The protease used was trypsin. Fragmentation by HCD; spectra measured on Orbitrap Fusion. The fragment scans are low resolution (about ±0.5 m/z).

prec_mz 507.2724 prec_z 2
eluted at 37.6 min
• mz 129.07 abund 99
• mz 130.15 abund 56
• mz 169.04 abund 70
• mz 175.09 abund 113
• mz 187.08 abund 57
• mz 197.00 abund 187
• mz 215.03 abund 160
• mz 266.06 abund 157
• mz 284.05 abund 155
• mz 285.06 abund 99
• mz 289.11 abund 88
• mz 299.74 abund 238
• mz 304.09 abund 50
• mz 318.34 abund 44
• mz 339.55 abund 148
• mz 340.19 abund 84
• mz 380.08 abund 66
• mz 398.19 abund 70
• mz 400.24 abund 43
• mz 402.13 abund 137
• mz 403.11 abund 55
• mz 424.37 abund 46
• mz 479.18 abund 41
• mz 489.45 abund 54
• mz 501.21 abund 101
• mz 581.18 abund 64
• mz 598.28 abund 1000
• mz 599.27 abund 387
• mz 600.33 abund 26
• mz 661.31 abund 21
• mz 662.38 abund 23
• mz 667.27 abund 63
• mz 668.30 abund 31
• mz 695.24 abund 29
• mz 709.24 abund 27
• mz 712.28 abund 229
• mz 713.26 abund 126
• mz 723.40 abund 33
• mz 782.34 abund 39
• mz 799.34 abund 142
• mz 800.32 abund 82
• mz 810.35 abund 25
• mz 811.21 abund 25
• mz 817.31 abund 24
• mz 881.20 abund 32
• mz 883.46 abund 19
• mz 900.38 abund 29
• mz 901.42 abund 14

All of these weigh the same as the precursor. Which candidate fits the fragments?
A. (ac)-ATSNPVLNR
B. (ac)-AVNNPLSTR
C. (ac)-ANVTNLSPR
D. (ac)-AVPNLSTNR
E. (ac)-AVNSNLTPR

Answer: A

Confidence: very high, 99%
Fragment assignments:
598.28	y5
599.27	y5 M+1
299.74	y5^2
712.28	y6
197.00	b2-18
215.03	b2
284.05	b3-18
799.34	y7
402.13	y3
713.26	y6 M+1
175.09	y1
501.21	y4
289.11	y2
800.32	y7 M+1
398.19	b4-18
581.18	y5-17
187.08	a2
400.24	y7^2
782.34	y7-17
695.24	y6-17
900.38	y8
883.46	y8-17
901.42	y8 M+1